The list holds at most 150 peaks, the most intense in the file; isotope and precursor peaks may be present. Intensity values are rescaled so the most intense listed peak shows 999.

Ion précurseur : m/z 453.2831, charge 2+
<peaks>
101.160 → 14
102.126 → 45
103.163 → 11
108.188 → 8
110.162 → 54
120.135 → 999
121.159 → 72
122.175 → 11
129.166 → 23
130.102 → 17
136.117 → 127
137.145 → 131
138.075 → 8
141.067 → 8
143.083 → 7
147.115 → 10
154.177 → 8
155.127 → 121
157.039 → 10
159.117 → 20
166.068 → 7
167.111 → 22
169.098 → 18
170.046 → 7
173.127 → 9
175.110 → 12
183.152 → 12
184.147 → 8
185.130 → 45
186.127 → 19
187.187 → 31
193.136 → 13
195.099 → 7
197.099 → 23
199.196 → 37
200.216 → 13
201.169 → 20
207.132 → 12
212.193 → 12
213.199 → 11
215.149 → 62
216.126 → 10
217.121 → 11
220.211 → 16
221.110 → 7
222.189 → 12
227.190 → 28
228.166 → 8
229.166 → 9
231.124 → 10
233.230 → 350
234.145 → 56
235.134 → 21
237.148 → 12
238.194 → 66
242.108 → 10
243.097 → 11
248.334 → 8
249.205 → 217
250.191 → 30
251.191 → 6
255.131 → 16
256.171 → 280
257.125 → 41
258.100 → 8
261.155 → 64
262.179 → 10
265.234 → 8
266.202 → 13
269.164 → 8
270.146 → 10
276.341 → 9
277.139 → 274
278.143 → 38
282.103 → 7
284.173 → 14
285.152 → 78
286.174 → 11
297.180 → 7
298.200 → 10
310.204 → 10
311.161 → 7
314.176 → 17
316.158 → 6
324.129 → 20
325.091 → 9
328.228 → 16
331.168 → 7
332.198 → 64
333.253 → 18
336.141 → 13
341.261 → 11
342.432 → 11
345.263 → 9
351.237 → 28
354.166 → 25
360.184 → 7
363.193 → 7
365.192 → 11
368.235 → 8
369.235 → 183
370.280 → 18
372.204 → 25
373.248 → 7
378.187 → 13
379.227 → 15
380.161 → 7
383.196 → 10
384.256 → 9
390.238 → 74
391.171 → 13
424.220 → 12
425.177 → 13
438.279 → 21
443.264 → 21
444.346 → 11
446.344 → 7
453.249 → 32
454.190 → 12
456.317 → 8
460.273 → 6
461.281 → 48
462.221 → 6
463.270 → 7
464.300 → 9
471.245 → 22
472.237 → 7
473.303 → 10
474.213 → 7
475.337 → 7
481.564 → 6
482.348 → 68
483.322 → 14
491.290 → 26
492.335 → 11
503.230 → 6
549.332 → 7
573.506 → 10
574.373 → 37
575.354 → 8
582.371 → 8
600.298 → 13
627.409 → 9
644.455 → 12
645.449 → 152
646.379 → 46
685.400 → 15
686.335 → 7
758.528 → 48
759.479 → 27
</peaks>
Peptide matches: not identified
Precursor neutral mass: 904.552 Da

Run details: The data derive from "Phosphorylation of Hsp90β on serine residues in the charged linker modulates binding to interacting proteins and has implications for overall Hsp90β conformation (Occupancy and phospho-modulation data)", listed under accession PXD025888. The biological material was derived from Homo sapiens. The mass spectrometer used for acquisition was Orbitrap Fusion.